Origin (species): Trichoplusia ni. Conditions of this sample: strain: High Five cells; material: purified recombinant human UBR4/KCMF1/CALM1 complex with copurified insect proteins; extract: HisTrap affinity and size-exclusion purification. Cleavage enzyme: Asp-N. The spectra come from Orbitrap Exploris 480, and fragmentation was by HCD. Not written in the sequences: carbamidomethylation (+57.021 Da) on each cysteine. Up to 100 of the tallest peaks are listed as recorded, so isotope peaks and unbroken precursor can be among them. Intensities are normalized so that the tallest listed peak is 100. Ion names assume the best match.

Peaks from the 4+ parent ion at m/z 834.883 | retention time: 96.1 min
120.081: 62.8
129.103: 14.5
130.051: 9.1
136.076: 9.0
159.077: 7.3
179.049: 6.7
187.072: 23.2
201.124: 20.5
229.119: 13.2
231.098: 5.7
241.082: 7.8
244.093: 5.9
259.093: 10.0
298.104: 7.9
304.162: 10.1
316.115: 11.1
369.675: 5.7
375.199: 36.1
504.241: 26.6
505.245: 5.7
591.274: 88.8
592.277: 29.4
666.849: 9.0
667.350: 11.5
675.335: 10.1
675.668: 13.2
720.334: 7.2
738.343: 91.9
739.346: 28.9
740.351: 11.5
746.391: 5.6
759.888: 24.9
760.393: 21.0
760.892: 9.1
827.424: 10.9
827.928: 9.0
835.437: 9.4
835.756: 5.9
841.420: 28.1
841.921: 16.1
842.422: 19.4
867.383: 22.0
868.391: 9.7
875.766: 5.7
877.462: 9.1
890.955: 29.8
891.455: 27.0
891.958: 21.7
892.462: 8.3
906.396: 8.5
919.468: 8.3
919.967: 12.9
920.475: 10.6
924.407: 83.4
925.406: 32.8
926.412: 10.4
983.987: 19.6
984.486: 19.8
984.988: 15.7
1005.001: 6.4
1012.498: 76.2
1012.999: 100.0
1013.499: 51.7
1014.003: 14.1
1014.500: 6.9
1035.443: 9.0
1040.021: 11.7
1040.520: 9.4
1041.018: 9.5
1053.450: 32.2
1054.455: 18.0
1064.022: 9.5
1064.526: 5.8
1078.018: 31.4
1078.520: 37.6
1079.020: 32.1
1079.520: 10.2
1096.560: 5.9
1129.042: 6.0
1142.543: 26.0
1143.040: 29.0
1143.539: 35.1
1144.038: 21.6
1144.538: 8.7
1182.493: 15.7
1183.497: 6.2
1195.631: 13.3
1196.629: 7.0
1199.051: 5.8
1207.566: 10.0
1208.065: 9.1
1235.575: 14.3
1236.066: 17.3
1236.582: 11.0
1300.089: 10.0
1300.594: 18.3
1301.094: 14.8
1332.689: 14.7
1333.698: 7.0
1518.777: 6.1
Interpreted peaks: y2 (304.162); y3 (375.199); y4 (504.241); y5 (591.274); y6 (738.343); y6^2 (369.675); y7 (867.383); y8 (924.407); y9 (1053.450); y10 (1182.493); b2 (229.119); b9 (1096.560); b10 (1195.631); b11 (1332.689); b11^2 (666.849); b12 (1518.777); b12^2 (759.888); b13^2 (841.420); b14^2 (890.955); b15^2 (919.468); b16^2 (983.987); b17^2 (1012.498); b17^3 (675.335); b18^2 (1078.018); b19^2 (1142.543); b21^2 (1235.575); b22^2 (1300.089); y1-18 (130.051); y6-18 (720.334); y8-18 (906.396); y9-18 (1035.443); a2 (201.124); int. GE-28 (159.077); int. GE (187.072); int. EE-28 (231.098); int. EE-18 (241.082); int. GEG (244.093); int. EE (259.093); int. EEG-18 (298.104); int. EEG (316.115); immonium F (120.081); immonium Y (136.076); y4 isotope (505.245); y5 isotope (592.277); b11^2 isotope (667.350); b17^3 isotope (675.668); y6 isotope (739.346); y6 2nd isotope (740.351); b12^2 isotope (760.393); b12^2 2nd isotope (760.892); b13^2 isotope (841.921); b13^2 2nd isotope (842.422); y7 isotope (868.391); b14^2 isotope (891.455); b14^2 2nd isotope (891.958); b14^2 3rd isotope (892.462); b15^2 isotope (919.967); b15^2 2nd isotope (920.475); y8 isotope (925.406); y8 2nd isotope (926.412); b16^2 isotope (984.486); b16^2 2nd isotope (984.988); b17^2 isotope (1012.999); b17^2 2nd isotope (1013.499); b17^2 3rd isotope (1014.003); y9 isotope (1054.455); b18^2 isotope (1078.520); b18^2 2nd isotope (1079.020); b18^2 3rd isotope (1079.520); b19^2 isotope (1143.040); b19^2 2nd isotope (1143.539); b19^2 3rd isotope (1144.038); y10 isotope (1183.497); b10 isotope (1196.629); b21^2 isotope (1236.066); b22^2 isotope (1300.594); b22^2 2nd isotope (1301.094); b11 isotope (1333.698)
Call: DLMYAKRAFVHWYVGEGMEEGEFSEARE, near certain, 99%
Modifications: none
Formula: C149H214N38O46S2
Explained intensity: 90%
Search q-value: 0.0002
Observed mass: 3335.503 Da